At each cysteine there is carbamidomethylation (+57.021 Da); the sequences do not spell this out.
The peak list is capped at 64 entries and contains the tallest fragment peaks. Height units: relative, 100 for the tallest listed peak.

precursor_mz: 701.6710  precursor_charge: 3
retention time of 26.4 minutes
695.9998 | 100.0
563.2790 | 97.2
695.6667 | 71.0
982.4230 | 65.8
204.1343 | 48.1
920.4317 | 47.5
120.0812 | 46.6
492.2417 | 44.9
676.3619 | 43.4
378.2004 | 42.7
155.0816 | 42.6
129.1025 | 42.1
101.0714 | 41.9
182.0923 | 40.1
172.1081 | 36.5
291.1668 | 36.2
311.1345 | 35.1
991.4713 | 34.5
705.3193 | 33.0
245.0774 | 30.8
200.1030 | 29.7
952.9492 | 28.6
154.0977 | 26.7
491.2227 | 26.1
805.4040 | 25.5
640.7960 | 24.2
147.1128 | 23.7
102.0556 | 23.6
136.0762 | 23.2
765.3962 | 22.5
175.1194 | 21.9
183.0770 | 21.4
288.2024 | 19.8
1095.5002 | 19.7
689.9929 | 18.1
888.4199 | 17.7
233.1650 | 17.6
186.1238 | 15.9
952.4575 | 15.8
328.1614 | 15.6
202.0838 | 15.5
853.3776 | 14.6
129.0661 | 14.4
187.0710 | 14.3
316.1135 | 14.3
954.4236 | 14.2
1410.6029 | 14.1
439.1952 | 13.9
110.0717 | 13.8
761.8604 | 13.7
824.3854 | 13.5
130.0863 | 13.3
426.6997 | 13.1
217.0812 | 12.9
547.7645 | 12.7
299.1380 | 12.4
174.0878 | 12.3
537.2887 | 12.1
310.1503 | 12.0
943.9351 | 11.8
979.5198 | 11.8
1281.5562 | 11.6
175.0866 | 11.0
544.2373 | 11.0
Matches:
* QAQQE[Methyl]RDELADEIANSSGK, toss-up, 50%
* QAQQERD[Methyl]ELADEIANSSGK, long shot, 15%
* QAQQERDE[Methyl]LADEIANSSGK, long shot, 10%
* QAQQER[Methyl]DELADEIANSSGK, long shot, 10%
Positional isomers that this scan does not fully resolve.
Protein match: Myosin-9 (MYH9, P35579)
Position in protein: 1698-1716
Observed mass: 2101.991 Da
Fragment ions for the first candidate: a1 at 101.0714 | immonium E at 102.0556 | y1-H2O at 129.1025 | y1-NH3 at 130.0863 | y1 at 147.1128 | a2 at 172.1081 | internal NS-CO at 174.0878 | b2-H2O at 182.0923 | b2-NH3 at 183.0770 | y2-H2O at 186.1238 | internal AD at 187.0710 | b2 at 200.1030 | internal NS at 202.0838 | y2 at 204.1343 | internal DE-CO at 217.0812 | internal DE at 245.0774 | y3 at 291.1668 | b3-H2O at 310.1503 | b3-NH3 at 311.1345 | internal ADE at 316.1135 | b3 at 328.1614 | y4 at 378.2004 | b7-H2O^2 at 426.6997 | b4-NH3 at 439.1952 | b8-H2O^2 at 491.2227 | y5 at 492.2417 | internal E[Methyl]RDE at 544.2373 | b9-H2O^2 at 547.7645 | y6 at 563.2790 | b11-H2O^2 at 640.7960 | y7 at 676.3619 | parent-H2O^3 at 695.6667 | parent-NH3^3 at 695.9998 | b12-H2O^2 at 705.3193 | b13-H2O^2 at 761.8604 | y8 at 805.4040 | b7-NH3 at 853.3776 | y16^2 at 888.4199 | y9 at 920.4317 | y17-NH3^2 at 943.9351 | y17^2 at 952.4575 | b8-NH3 at 982.4230 | y10 at 991.4713 | b9-NH3 at 1095.5002 | b12-NH3 at 1410.6029

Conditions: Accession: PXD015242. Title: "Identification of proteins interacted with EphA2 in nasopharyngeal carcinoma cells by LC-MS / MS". The sample was taken from Homo sapiens. Sample conditions: strain: 5-8F nasopharyngeal carcinoma cell line; material: cell lysate; health: nasopharyngeal carcinoma; extract: anti-EphA2 co-immunoprecipitate, SDS-PAGE in-gel tryptic digest. Proteins were proteolysed with trypsin. MS instrument: Q Exactive | fragmentation: HCD.